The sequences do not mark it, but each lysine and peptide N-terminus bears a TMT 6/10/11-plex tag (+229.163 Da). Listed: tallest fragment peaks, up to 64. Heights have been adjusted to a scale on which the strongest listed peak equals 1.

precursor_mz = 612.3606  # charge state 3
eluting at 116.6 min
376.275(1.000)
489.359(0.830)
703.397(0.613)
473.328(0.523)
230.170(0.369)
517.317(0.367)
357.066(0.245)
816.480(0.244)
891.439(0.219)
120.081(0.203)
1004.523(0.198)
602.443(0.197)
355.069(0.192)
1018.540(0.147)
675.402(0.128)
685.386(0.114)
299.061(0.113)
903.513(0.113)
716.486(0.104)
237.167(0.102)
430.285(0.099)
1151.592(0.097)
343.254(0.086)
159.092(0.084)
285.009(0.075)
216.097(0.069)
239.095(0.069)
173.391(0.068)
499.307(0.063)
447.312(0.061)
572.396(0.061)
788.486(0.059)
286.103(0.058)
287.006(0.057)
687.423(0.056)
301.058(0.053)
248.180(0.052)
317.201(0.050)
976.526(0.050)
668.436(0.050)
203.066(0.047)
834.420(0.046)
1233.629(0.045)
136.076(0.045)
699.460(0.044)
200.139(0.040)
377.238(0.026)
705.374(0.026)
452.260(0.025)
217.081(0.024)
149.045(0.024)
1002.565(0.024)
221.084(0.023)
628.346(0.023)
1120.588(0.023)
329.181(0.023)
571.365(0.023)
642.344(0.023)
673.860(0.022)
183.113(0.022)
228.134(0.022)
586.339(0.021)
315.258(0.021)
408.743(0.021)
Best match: SLSWLSDTNLIK - 99%
Theoretical neutral mass: 1834.0606 Da
Precursor mass error: -0.3 ppm
Bonds covered: 11 of 11
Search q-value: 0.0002
Precursor neutral mass: 1834.060 Da
Peak labels:
376.275	y1 +K
489.359	y2 +I
602.443	y3 +L
716.486	y4 +N
317.201	b1 +S
430.285	b2 +L
517.317	b3 +S
703.397	b4 +W
816.480	b5 +L
903.513	b6 +S
1018.540	b7 +D
1233.629	b9 +TN
699.460	y4-NH3
1002.565	y7-NH3
499.307	b3-H2O
685.386	b4-H2O
675.402	a4
788.486	a5
200.139	internal NL-CO
203.066	internal SD
216.097	internal TN
217.081	internal DT
228.134	internal NL
329.181	internal TNL
159.092	immonium W
230.170	cleaved tag

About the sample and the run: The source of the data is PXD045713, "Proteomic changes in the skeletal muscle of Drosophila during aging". Material from Drosophila melanogaster was analysed. The sample: run type: fraction series; strain: w1118; material: thorax (skeletal muscle), male; mixed conditions: age 1 week and 8 weeks; fraction: 10. The enzyme used for digestion was trypsin. Instrument used: Orbitrap Fusion. Fragmentation used: HCD.